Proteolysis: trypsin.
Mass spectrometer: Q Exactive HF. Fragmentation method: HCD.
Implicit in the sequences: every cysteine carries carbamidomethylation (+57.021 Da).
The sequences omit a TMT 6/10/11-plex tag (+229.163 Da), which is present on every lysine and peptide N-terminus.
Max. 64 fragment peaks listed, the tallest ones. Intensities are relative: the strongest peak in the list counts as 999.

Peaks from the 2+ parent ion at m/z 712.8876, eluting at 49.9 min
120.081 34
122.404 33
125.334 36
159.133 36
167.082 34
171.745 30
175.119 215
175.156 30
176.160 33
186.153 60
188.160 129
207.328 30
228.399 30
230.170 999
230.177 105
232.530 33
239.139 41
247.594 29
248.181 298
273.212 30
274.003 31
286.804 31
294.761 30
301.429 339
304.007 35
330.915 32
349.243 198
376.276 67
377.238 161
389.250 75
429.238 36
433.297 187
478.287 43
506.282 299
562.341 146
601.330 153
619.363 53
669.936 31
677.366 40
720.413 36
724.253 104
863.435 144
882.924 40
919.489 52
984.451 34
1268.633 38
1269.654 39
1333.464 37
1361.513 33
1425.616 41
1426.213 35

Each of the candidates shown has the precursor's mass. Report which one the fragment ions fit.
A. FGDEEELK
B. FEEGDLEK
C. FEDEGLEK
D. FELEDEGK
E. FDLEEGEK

Chosen: D (FELEDEGK). Looking at matched b and y ions, we get 2 for A, 4 for B, 4 for C, 9 for D and 4 for E.

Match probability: 99%
Matched peaks: immonium F 120.081 | whole tag 230.170 | a1 349.243 | y1 376.276 | b1 377.238 | y2 433.297 | a2 478.287 | b2 506.282 | y3 562.341 | b3 619.363 | y4 677.366 | b5 863.435 | y6 919.489